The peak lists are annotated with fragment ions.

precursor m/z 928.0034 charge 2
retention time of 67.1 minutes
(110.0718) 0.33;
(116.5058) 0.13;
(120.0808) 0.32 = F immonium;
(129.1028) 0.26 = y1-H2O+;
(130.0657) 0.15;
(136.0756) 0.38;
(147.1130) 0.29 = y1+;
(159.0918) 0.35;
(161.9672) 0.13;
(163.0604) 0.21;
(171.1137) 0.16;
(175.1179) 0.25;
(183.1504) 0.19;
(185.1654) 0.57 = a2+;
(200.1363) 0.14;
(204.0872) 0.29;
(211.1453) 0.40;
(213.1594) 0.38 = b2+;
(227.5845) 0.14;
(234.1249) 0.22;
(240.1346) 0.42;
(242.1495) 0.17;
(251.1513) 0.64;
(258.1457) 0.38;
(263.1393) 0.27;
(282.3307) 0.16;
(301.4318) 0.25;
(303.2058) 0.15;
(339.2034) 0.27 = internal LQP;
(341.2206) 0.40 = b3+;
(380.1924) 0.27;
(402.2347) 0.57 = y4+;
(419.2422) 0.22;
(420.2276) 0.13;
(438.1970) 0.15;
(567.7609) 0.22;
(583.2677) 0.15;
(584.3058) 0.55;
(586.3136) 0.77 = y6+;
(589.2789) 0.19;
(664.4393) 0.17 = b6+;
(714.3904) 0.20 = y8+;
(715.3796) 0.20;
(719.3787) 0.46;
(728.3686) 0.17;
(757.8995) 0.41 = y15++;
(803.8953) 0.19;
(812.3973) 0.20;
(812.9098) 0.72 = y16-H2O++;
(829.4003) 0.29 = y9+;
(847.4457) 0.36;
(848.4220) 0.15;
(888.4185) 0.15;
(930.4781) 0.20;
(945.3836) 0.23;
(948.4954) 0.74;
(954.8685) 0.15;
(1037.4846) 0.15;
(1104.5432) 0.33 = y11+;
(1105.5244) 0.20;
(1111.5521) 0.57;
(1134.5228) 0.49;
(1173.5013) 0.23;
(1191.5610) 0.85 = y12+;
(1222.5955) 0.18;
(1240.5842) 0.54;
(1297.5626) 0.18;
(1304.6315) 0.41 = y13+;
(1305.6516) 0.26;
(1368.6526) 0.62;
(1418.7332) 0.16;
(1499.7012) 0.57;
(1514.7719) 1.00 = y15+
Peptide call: VLQPLLSFQDGAPSPGTK
Certainty: firm
Other candidates: -
Molecular formula: C84H135N21O26
Calculated mass: 1853.9887 Da
Mass error: +1.9 ppm
Intensity explained: 35%
Backbone bonds with an ion: 10 of 17
Source protein: Alpha-mannosidase (man2b1, A0A8M2BH83)
Protein's organism: Danio rerio
Residues the ladder does not order: V1-L2, P4-L5, F8-Q9, G11-A12, P13-S14, P15-T17

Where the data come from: Sample: Danio rerio. The protease here was trypsin. Spectra were acquired by HCD fragmentation; the instrument was Q Exactive HF.